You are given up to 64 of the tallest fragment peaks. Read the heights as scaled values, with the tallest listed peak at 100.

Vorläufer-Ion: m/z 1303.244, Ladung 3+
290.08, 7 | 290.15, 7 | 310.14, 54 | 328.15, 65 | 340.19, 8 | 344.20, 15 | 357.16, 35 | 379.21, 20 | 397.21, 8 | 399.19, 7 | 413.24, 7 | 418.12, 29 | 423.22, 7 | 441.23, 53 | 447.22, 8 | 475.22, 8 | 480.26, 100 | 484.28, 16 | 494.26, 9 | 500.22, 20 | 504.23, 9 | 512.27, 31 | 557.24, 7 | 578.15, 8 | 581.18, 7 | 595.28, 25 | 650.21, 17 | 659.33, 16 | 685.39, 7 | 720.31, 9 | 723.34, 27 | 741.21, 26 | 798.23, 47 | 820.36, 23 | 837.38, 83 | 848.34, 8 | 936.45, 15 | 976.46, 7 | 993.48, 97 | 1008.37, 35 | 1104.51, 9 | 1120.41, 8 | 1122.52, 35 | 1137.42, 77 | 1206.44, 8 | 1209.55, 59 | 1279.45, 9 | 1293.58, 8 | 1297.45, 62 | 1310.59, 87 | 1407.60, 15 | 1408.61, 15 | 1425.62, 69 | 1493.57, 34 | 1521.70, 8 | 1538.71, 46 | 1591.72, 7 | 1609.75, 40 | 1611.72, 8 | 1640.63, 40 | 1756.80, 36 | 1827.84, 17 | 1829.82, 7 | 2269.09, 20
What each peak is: [(379.21, "y3 +FGR"), (480.26, "y4 +T"), (595.28, "y5 +D"), (723.34, "y6 +Q"), (837.38, "y7 +N"), (936.45, "y8 +V"), (993.48, "y9 +G"), (1122.52, "y10 +E"), (1209.55, "y11 +S"), (1310.59, "y12 +T"), (1425.62, "y13 +D"), (1538.71, "y14 +L"), (1609.75, "y15 +A"), (1756.80, "y16 +F"), (1827.84, "y17 +A"), (418.12, "b3 +C[Carbamidomethyl]PC[Carbamidomethyl]"), (578.15, "b4 +C[Carbamidomethyl]"), (741.21, "b5 +Y"), (798.23, "b6 +G"), (1008.37, "b8 +PL"), (1137.42, "b9 +E"), (1297.45, "b10 +C[Carbamidomethyl]"), (1493.57, "b12 +PV"), (1640.63, "b13 +F"), (820.36, "y7-NH3"), (1104.51, "y10-H2O"), (1293.58, "y12-NH3"), (1407.60, "y13-H2O"), (1408.61, "y13-NH3"), (1521.70, "y14-NH3"), (1591.72, "y15-H2O"), (1279.45, "b10-H2O"), (290.08, "int EC[Carbamidomethyl]"), (290.15, "int AFA"), (310.14, "int PTE-H2O"), (328.15, "int PTE"), (340.19, "int PLE"), (344.20, "int PVF"), (357.16, "int C[Carbamidomethyl]PV"), (397.21, "int GPLE"), (441.23, "int PTEL"), (447.22, "int FALD"), (475.22, "int FPTE"), (500.22, "int PLEC[Carbamidomethyl]"), (504.23, "int C[Carbamidomethyl]PVF"), (512.27, "int PTELA"), (581.18, "int PC[Carbamidomethyl]C[Carbamidomethyl]Y")]
Possible sequences:
#1 C[Carbamidomethyl]PC[Carbamidomethyl]C[Carbamidomethyl]YGPLEC[Carbamidomethyl]PVFPTELAFALDTSEGVNQDTFGR (prob. 0.99)
PTMs: carbamidomethylation on C1, carbamidomethylation on C3, carbamidomethylation on C4 and carbamidomethylation on C10 | Formula: C169H251N43O56S4 | Matched intensity: 90% | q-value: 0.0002 | Protein match: Collagen alpha-3(VI) chain (COL6A3, P12111) | Protein positions: 2387-2420 | Neutral mass: 3906.710 Da

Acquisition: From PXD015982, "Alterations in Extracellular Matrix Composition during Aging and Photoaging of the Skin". Origin (species): Homo sapiens. The study examines how intrinsic aging and photoaging change the proteomic composition of the human dermal extracellular matrix. Skin from six donors in two groups (likely young and aged) was sampled at the hip, the inner arm (sun-protected) and the forearm (sun-exposed). Each sample was split into sequential cellular, soluble ECM and insoluble ECM fractions, which were analysed separately. Sample conditions: material: skin, forearm (sun-exposed). The digesting enzyme was trypsin. Mass spectrometer used: LTQ Orbitrap Velos.